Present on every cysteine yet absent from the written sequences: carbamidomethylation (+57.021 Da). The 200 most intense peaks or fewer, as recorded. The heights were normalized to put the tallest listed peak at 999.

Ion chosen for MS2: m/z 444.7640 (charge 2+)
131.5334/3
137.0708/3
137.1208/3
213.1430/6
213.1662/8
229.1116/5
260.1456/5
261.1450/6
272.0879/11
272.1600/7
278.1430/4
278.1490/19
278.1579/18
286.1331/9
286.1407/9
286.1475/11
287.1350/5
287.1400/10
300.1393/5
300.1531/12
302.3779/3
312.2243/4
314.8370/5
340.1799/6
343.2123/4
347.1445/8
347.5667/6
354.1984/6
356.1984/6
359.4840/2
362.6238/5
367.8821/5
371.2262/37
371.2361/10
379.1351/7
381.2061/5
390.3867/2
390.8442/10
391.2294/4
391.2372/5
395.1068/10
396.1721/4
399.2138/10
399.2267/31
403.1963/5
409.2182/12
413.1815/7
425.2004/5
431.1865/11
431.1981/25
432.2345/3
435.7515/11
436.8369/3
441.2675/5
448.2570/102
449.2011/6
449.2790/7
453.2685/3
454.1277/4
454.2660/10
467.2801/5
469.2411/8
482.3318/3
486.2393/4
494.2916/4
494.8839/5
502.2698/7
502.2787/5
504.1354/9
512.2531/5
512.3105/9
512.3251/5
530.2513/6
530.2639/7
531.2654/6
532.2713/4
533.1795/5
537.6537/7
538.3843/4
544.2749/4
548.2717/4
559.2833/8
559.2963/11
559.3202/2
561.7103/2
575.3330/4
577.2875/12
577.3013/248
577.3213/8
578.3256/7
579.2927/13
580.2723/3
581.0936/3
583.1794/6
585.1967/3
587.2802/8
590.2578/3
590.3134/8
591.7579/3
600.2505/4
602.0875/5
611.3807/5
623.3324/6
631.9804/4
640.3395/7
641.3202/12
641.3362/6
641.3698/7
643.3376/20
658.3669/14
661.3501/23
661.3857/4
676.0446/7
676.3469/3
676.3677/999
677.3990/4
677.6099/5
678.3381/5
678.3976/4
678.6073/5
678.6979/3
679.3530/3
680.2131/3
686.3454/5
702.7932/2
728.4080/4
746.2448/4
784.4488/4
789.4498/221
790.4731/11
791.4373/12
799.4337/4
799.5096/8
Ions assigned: 278.1490 = y2; 391.2372 = y3; 448.2570 = y4; 577.3013 = y5; 676.3677 = y6; 789.4498 = y7; 312.2243 = b3; 441.2675 = b4; 559.2833 = y5-H2O; 286.1407 = internal-VEG; 300.1531 = internal-EGL
Sequence: VIVEGLMK 99%
Molecular formula: C40H73N9O11S
Theoretical neutral mass: 887.5150 Da
Mass error: -1.8 ppm
Bonds covered: 6 of 7
Observed mass: 887.513 Da
Order not shown by the fragments: M7-K8

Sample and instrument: The sample was prepared from Caulobacter vibrioides. The sample: material: whole cells (total protein fraction). The sample was digested using trypsin. Instrument | timsTOF Pro.